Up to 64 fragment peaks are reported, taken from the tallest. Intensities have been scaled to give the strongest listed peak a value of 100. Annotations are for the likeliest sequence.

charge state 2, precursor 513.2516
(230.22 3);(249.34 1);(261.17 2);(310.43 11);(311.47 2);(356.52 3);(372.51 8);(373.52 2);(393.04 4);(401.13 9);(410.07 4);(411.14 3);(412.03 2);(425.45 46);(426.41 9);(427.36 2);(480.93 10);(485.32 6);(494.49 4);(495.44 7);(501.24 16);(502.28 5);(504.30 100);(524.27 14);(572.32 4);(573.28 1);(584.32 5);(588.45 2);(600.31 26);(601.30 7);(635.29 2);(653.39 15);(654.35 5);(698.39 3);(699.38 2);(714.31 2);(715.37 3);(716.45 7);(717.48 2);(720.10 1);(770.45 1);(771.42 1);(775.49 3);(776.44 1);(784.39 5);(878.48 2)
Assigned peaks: 310.43: y2 +YK; 425.45: y3 +D; 524.27: y4 +V; 653.39: y5 +E; 784.39: y6 +M; 716.45: b6; 485.32: b4-NH3; 584.32: b5-NH3; 698.39: b6-H2O; 504.30: p-H2O(2+); 426.41: y3 isotope; 654.35: y5 isotope; 717.48: b6 isotope
Best candidate: QIMEVDYK
How sure: 0.99
PTMs: none
Formula: C45H72N10O15S
Monoisotopic mass: 1024.4899 Da
Bond coverage: 5 of 7
Precursor neutral mass: 1024.489 Da
Residues whose order the peaks leave open: Q1-I2, Y7-K8

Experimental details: The sample material stems from Synechocystis sp. PCC 6803. Protein cleavage by trypsin. Tandem mass spectra were obtained on LTQ Orbitrap Velos. Fragments were measured at unit resolution, so match them within 0.5 m/z.